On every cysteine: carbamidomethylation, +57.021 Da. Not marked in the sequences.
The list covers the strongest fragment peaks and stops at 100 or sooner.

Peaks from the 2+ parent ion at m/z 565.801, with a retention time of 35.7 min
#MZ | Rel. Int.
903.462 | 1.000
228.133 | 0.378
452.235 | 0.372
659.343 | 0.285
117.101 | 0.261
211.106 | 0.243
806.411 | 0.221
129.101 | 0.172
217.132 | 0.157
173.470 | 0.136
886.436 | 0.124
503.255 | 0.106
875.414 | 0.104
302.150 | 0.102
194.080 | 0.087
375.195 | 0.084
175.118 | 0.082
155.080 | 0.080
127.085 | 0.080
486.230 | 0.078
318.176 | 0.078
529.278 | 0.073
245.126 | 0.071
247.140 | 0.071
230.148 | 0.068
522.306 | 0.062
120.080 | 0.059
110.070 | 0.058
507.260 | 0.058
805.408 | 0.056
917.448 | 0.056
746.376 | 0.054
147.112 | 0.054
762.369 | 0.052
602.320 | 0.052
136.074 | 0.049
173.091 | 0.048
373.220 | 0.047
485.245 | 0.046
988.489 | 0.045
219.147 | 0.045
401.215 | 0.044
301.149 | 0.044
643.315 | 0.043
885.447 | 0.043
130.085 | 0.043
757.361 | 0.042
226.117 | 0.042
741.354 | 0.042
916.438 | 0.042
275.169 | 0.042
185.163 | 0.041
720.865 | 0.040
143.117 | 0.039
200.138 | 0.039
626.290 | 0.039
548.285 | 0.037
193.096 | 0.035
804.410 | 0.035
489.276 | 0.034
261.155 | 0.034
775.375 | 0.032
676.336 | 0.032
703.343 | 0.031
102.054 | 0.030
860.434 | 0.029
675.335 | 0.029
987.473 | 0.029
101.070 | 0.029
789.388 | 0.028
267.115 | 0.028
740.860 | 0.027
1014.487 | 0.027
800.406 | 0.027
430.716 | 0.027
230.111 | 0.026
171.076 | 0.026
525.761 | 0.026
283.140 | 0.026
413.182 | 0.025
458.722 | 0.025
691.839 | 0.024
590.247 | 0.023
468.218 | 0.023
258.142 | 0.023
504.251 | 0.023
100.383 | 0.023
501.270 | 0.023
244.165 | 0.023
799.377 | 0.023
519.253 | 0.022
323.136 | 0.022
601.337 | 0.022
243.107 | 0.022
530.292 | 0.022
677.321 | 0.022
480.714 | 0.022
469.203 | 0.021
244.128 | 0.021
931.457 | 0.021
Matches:
1. VQPFGVQNNK 0.99
Mods: none | Formula: C50H79N15O15 | Bond coverage: 8 of 9 | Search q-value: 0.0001 | Protein: Lysosome-associated membrane glyco 2-like isoform X1 (ROHU_032314, A0A498LL15) | Taxon: Labeo rohita | Residues whose order the peaks leave open: V1-Q2
Ion assignments:
147.112  y1
261.155  y2
375.195  y3
503.255  y4
602.320  y5
659.343  y6
806.411  y7
903.462  y8
452.235  y8(2+)
228.133  b2
529.278  b5
129.101  y1-H2O
130.085  y1-NH3
244.128  y2-NH3
485.245  y4-H2O
486.230  y4-NH3
789.388  y7-NH3
886.436  y8-NH3
1014.487  y9-NH3
211.106  b2-NH3
200.138  a2
217.132  int(PF-CO)
226.117  int(QP)
243.107  int(QN)
245.126  int(PF)
302.150  int(PFG)
401.215  int(PFGV)
643.315  int(PFGVQN)
101.070  imm. Q
120.080  imm. F

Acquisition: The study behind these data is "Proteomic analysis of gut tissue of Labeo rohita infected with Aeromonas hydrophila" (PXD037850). This one is from Labeo rohita. Recorded for this sample: material: intestine tissue; treatment: vehicle (PBS injection); time: 48 hours post infection. Digestion protease: trypsin. Instrument and fragmentation method: Orbitrap Fusion, HCD.